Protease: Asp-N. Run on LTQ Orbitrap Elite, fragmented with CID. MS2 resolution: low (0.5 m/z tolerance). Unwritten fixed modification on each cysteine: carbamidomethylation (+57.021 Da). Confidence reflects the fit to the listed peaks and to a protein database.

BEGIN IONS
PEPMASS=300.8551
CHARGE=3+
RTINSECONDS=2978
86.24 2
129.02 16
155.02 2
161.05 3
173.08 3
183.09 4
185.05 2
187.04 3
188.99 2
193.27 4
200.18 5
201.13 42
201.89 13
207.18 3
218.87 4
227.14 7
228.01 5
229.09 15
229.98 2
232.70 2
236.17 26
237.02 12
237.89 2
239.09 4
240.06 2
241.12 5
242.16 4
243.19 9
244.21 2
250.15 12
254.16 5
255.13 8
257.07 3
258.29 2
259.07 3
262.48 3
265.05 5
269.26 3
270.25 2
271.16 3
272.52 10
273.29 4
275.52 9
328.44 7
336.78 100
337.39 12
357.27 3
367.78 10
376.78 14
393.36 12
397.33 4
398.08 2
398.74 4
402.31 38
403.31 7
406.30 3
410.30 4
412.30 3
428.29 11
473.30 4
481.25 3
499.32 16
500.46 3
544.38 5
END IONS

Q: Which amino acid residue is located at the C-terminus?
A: The residue is alanine (A).

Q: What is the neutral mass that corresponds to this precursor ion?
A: The value is 899.543 Da, the product of (m/z − 1.00728) and 3.

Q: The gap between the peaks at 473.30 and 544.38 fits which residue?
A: Delta = 71.08; match: alanine (A) (residue mass 71.04).

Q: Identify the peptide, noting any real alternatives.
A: DIKAAIKAA (confident)

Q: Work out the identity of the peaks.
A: 161.05 = y2; 201.13 = a2; 229.09 = b2; 250.15 = b5++; 272.52 = y6++; 336.78 = y7++; 357.27 = b3; 393.36 = y8++; 402.31 = y4; 403.31 = y4 isotope; 428.29 = b4; 473.30 = y5; 499.32 = b5; 500.46 = b5 isotope; 544.38 = y6

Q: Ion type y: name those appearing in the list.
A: y2, y4, y5, y6, y7 and y8.

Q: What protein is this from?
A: Glyceraldehyde-3-phosphate dehydrogenase 2 (gpd3, O43026), residues 257 to 265; it is shared, with other genes numbering 1.